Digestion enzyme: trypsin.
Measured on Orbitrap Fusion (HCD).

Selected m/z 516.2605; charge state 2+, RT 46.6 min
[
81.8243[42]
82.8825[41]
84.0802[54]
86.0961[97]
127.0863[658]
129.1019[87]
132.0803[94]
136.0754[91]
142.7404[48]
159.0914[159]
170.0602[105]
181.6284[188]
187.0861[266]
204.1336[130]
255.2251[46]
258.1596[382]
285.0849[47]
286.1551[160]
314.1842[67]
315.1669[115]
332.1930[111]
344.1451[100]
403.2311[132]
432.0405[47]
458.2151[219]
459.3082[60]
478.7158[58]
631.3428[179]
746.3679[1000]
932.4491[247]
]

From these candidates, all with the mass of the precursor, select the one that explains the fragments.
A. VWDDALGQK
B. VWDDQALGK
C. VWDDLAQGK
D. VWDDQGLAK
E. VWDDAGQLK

C. b and y ions matched to peaks: 5 for A, 5 for B, 7 for C, 4 for D and 4 for E.

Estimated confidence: confident
Peak annotations: 204.13 is y_2+ | 332.19 is y_3+ | 403.23 is y_4+ | 631.34 is y_6+ | 746.37 is y_7+ | 932.45 is y_8+ | 286.16 is b_2+ | 129.10 is y_1-H2O+ | 314.18 is y_3-H2O+ | 315.17 is y_3-NH3+ | 458.22 is y_8-NH3++ | 258.16 is a_2+ | 344.15 is int DDL | 84.08 is imm. K-NH3 | 86.10 is imm. L/I | 159.09 is imm. W